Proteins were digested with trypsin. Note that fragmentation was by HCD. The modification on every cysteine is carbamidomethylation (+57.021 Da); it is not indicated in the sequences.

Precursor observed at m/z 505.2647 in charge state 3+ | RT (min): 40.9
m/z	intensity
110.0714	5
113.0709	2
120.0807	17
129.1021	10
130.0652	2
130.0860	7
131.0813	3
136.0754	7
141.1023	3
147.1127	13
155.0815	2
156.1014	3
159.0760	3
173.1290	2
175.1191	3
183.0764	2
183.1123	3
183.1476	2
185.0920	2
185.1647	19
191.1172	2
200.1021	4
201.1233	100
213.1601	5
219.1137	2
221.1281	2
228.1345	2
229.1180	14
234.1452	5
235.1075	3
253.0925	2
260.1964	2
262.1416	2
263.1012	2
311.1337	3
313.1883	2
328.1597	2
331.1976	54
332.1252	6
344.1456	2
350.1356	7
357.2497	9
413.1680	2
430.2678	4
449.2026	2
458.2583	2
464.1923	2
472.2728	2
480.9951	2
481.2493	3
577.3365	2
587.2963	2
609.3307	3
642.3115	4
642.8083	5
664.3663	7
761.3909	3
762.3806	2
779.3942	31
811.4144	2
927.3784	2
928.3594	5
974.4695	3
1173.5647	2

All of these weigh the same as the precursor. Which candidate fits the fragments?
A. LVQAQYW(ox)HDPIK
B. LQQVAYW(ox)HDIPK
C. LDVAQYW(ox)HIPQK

Choice A (LVQAQYW(ox)HDPIK). Matched b and y ions: 10 for A, 6 for B and 2 for C.

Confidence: 85%
Assigned peaks: {"immonium H": 110.0714, "y1-H2O": 129.1021, "y1-NH3": 130.0860, "immonium Y": 136.0754, "y1": 147.1127, "a2": 185.1647, "b2": 213.1601, "y2": 260.1964, "int QAQ": 328.1597, "y3": 357.2497, "y4": 472.2728, "y9²⁺": 587.2963, "y5": 609.3307, "y10-H2O²⁺": 642.3115, "y10-NH3²⁺": 642.8083, "y6": 811.4144, "y7": 974.4695, "y9": 1173.5647}